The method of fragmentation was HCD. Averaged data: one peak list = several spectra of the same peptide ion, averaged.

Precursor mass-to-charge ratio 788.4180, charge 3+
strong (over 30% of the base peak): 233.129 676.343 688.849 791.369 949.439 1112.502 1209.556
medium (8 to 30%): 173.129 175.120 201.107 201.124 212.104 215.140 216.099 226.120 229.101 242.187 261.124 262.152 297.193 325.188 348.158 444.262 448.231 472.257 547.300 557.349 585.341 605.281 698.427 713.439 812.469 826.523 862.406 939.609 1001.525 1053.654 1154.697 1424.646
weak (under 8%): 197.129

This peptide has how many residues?
Length: 21 residues.

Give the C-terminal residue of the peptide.
That is arginine (R).

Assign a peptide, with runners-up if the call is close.
LKPGGIFLLNTPYSADEVWSR
Estimated confidence: 99%

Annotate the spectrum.
| m/z | ion |
|---|---|
| 1209.556 | y10 |
| 949.439 | y8 |
| 1112.502 | y9 |
| 233.129 | internal PY-CO |
| 676.343 | y5 |
| 791.369 | y6 |
| 862.406 | y7 |
| 585.341 | internal PGGIFL |
| 605.281 | y10 2+ |
| 325.188 | internal PGGI |
| 472.257 | internal PGGIF |
| 175.120 | y1 |
| 242.187 | b2 |
| 448.231 | y3 |
| 547.300 | y4 |
| 261.124 | internal PY |
| 826.523 | b8 |
| 1154.697 | b11 |
| 212.104 | internal PGG |
| 939.609 | b9 |
| 1053.654 | b10 |
| 262.152 | y2 |
| 216.099 | internal NT |
| 713.439 | b7 |
| 348.158 | internal PYS |
| 1424.646 | y12 |

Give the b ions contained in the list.
b2, b7, b8, b9, b10 and b11.

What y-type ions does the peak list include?
y1, y2, y3, y4, y5, y6, y7, y8, y9, y10 and y12.